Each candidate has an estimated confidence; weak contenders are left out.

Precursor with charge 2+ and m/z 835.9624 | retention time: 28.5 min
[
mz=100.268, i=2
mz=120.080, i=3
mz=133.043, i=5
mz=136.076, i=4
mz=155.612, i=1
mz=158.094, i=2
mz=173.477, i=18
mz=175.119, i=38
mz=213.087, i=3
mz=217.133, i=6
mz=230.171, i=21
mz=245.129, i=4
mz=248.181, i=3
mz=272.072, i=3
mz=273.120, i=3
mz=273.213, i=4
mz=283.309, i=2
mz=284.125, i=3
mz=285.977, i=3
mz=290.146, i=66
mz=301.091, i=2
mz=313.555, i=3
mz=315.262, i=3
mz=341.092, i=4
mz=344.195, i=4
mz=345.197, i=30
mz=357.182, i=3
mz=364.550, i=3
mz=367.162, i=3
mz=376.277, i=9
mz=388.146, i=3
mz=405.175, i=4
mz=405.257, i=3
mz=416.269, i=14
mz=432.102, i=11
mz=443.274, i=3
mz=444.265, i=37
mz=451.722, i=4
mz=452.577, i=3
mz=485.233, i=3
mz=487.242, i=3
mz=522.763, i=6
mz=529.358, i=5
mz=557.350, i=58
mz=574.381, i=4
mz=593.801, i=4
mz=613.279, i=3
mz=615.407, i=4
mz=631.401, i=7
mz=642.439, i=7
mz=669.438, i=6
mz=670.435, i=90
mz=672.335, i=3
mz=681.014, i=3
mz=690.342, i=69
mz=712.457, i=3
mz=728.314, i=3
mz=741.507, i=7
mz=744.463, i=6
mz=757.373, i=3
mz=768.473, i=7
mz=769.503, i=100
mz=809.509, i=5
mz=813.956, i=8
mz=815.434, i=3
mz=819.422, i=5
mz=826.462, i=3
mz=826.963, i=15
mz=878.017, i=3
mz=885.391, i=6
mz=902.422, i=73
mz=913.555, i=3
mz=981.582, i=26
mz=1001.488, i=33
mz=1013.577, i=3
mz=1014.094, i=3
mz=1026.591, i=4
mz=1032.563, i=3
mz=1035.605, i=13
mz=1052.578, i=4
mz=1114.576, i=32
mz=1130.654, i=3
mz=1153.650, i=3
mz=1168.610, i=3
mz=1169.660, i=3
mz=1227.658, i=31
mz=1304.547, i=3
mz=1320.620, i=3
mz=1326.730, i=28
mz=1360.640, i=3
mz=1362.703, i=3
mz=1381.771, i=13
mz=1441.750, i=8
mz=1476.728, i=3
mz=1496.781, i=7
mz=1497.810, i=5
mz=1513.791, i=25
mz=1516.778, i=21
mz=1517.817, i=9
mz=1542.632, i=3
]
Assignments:
m/z 175.119: y1
m/z 290.146: y2
m/z 405.175: y3
m/z 690.342: y6
m/z 902.422: y8
m/z 1001.488: y9
m/z 1114.576: y10
m/z 1227.658: y11
m/z 1326.730: y12
m/z 345.197: b1
m/z 444.265: b2
m/z 557.350: b3
m/z 670.435: b4
m/z 769.503: b5
m/z 981.582: b7
m/z 1381.771: b11
m/z 158.094: y1-17
m/z 273.120: y2-17
m/z 388.146: y3-17
m/z 672.335: y6-18
m/z 885.391: y8-17
m/z 416.269: a2
m/z 529.358: a3
m/z 642.439: a4
m/z 741.507: a5
m/z 826.963: precursor-18^2
m/z 213.087: int. PD
m/z 284.125: int. PDA
m/z 613.279: int. PDATLD
m/z 230.171: intact tag
First choice: [TMT6plex]-DVLLVPDATLDDR [confident, 99%]
Mods: a TMT 6/10/11-plex tag on the N-terminus; Calculated monoisotopic mass: 1669.9090 Da; Error: +0.8 ppm; Backbone bonds with an ion: 9 of 12; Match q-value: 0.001; Species: Chlamydomonas reinhardtii; Precursor neutral mass: 1669.910 Da

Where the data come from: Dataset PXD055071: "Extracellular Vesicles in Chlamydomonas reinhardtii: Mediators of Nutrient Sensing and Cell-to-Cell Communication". The sample originates from Chlamydomonas reinhardtii. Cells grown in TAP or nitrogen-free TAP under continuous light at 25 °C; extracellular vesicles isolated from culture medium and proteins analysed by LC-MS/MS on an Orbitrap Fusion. Recorded for this sample: material: extracellular vesicles from culture medium. Enzyme: trypsin. Data were collected with HCD fragmentation on Orbitrap Fusion.